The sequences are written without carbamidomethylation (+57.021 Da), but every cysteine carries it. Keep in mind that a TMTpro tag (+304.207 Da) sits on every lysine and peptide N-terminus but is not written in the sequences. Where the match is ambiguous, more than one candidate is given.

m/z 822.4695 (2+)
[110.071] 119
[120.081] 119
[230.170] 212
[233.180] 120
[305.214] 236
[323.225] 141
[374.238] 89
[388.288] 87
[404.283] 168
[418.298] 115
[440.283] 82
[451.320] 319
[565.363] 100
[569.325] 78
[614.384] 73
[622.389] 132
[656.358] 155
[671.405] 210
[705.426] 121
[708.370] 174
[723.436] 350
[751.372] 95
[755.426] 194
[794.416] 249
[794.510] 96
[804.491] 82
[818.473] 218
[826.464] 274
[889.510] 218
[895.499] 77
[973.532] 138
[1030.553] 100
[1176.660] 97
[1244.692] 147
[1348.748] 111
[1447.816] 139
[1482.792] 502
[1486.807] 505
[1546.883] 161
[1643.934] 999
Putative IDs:
#1 YTSVAFGYK (very high)
Mods: only the fixed ones
Molecular formula: C66[13C]14H120N12[15N]4O20
Calculated mass: 1642.9216 Da
Precursor mass error: +1.7 ppm
Measured neutral mass: 1642.924 Da
Residues whose order the peaks leave open: none
Fragment matches:
[110.071] 119 (?)
[120.081] 119 (immonium F)
[230.170] 212 (?)
[233.180] 120 (?)
[305.214] 236 (intact tag)
[323.225] 141 (?)
[374.238] 89 (?)
[388.288] 87 (?)
[404.283] 168 (?)
[418.298] 115 (?)
[440.283] 82 (a1)
[451.320] 319 (y1)
[565.363] 100 (?)
[569.325] 78 (b2)
[614.384] 73 (y2)
[622.389] 132 (?)
[656.358] 155 (b3)
[671.405] 210 (y3)
[705.426] 121 (?)
[708.370] 174 (?)
[723.436] 350 (?)
[751.372] 95 (?)
[755.426] 194 (b4)
[794.416] 249 (?)
[794.510] 96 (?)
[804.491] 82 (?)
[818.473] 218 (y4)
[826.464] 274 (b5)
[889.510] 218 (y5)
[895.499] 77 (?)
[973.532] 138 (b6)
[1030.553] 100 (b7)
[1176.660] 97 (y8)
[1244.692] 147 (?)
[1348.748] 111 (?)
[1447.816] 139 (?)
[1482.792] 502 (?)
[1486.807] 505 (?)
[1546.883] 161 (?)
[1643.934] 999 (precursor)

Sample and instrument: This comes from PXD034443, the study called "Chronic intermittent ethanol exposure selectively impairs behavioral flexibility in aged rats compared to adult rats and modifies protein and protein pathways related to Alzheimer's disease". This sample is of Rattus norvegicus origin. Cleaved with trypsin. The experiment used Q Exactive HF as its mass spectrometer.